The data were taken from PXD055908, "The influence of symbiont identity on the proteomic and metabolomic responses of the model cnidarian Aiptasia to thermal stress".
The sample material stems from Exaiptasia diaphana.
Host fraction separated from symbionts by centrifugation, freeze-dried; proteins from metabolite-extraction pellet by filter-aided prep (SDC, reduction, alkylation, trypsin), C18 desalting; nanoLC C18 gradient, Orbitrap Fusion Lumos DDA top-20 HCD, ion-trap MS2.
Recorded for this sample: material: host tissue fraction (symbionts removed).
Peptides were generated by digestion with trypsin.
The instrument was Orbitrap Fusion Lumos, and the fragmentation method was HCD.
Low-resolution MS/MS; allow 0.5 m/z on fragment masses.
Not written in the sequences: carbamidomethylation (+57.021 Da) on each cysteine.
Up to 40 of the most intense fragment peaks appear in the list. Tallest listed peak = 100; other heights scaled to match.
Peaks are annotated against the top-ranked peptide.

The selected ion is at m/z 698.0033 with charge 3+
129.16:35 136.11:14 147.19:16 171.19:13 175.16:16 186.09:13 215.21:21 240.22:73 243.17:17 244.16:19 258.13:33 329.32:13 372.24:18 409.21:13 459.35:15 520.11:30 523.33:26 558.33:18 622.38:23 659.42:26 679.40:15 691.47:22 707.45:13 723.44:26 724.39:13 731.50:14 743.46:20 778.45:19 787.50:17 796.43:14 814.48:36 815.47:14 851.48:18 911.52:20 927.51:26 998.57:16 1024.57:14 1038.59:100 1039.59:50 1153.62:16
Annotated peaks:
m/z 175.16: y1
m/z 244.16: b2
m/z 329.32: a3
m/z 372.24: b6++
m/z 409.21: y3
m/z 523.33: y4
m/z 622.38: y5
m/z 723.44: y6
m/z 724.39: y6 iso1
m/z 743.46: b6
m/z 796.43: b7-H2O
m/z 814.48: b7
m/z 815.47: b7 iso1
m/z 851.48: y7
m/z 927.51: b8
m/z 998.57: b9
Proposed peptide: KDLEEQALANEQTVNSM(+15.99)R - near certain
Calculated monoisotopic mass: 2090.9902 Da
Precursor mass error: -1.0 ppm
Explained intensity: 33%
Bond coverage: 11 of 17
Observed mass: 2090.988 Da
Residues whose order the peaks leave open: K1-D2, L3-Q6, N10-E11, S16-M17